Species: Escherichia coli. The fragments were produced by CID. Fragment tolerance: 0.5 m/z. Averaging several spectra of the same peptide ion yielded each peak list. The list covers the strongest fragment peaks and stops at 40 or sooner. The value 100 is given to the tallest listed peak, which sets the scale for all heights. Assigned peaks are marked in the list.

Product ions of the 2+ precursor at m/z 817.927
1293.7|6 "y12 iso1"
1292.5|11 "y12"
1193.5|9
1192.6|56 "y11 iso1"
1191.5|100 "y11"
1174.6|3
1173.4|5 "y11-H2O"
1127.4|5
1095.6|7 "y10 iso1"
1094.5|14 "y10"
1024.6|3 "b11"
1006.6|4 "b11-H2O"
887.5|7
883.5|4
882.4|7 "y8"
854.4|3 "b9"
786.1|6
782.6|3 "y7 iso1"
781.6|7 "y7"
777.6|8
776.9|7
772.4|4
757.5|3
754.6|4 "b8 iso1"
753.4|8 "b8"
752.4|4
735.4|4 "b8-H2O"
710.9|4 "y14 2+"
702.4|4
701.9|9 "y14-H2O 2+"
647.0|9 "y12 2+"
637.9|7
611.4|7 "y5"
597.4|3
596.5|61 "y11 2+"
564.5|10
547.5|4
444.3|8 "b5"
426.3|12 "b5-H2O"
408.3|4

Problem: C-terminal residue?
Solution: That is lysine (K).

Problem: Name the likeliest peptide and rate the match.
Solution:
1. LTGATPPDTGIFGIM(+15.99)K (99%)

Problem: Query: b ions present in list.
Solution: b5, b8, b9 and b11.

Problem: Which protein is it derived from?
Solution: Sulfate transporter CysZ (cysZ, P0A6J3), residues 115 to 130.